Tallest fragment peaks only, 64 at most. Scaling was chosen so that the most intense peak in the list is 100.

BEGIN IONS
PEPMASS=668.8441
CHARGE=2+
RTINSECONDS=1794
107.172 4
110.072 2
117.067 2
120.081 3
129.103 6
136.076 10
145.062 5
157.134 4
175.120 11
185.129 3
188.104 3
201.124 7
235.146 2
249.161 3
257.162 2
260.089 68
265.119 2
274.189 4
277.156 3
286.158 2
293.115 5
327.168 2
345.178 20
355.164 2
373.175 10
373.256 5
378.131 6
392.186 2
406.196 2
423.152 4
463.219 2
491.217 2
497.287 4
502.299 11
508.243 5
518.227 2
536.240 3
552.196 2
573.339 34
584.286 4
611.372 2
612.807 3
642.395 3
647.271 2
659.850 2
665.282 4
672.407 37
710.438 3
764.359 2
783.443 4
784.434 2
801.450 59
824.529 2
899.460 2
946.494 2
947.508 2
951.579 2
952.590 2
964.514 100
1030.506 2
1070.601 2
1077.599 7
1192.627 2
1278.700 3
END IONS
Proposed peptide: SGDIYEVAEVVR
Estimated probability: 0.99
Formula: C58H93N15O21; Calculated mass: 1335.6670 Da; Precursor mass error: +4.9 ppm; Backbone bonds with an ion: 10 of 11; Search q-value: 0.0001; Protein match: Transcriptional regulator, CarD family (SAMN02745219_01603, A0A1M6G2L5); Location: 97-108; Precursor neutral mass: 1335.674 Da; Stretches of unproven order: S1-G2
Peak assignments: y1 (175.120), y2 (274.189), y3 (373.256), y4 (502.299), y5 (573.339), y6 (672.407), y7 (801.450), y8 (964.514), y9 (1077.599), y10 (1192.627), b2 (145.062), b3 (260.089), b4 (373.175), b5 (536.240), b6 (665.282), y2-NH3 (257.162), y7-H2O (783.443), b4-H2O (355.164), b5-H2O (518.227), b6-H2O (647.271), a2 (117.067), a4 (345.178), a5 (508.243), internal IY-CO (249.161), internal YE-CO (265.119), internal IY (277.156), internal YE (293.115), internal DIY (392.186), internal IYE (406.196), internal YEVA (463.219), immonium Y (136.076)

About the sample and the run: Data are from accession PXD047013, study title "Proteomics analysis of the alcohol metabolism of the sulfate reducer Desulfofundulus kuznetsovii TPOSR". The origin of the sample is Desulfofundulus sp. TPOSR. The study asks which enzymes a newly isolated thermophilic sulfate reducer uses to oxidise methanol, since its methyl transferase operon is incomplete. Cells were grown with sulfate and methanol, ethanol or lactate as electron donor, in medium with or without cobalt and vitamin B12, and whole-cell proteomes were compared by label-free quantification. Conditions of this sample: strain: TPOSR (DSM 110707); genome: GCF_011393055.1; material: cells; treatment: lactate (20 mM) as electron donor; time: mid-exponential phase. Digestion was done with trypsin. The fragmentation method was HCD, and the measurements were made on Orbitrap Exploris 480.